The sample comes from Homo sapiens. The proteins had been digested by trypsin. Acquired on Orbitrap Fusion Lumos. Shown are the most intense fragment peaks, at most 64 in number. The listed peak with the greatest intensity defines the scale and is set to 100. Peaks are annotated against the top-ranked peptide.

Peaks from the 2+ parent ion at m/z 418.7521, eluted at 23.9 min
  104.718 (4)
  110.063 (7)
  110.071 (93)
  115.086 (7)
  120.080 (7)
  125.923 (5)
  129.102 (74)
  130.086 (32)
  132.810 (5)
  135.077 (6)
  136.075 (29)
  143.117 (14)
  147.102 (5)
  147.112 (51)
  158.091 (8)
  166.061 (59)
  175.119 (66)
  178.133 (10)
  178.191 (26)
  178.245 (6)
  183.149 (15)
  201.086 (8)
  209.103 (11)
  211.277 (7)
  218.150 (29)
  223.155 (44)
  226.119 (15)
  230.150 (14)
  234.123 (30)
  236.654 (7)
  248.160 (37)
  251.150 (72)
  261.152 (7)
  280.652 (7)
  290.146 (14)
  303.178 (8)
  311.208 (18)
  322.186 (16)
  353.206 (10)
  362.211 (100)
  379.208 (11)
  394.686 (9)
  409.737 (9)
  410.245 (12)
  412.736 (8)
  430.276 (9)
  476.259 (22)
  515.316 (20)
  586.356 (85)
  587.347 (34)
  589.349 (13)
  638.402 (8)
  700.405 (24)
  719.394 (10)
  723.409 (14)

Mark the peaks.
110.07 imm. H, 129.10 y1-H2O+, 130.09 y1-NH3+, 147.11 y1+, 209.10 internal HA, 223.16 a2+, 226.12 internal AGP, 230.15 y2-H2O+, 248.16 y2+, 251.15 b2+, 322.19 b3+, 353.21 y7-H2O++, 362.21 y7++, 379.21 b4+, 410.25 parent-NH3++, 476.26 b5+, 515.32 y5+, 586.36 y6+, 589.35 b6+, 723.41 y7+

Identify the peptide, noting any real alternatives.
- IHAGPITK, probability 99%

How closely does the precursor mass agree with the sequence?
Theory gives m/z 418.7531; the error is then -2.3 ppm.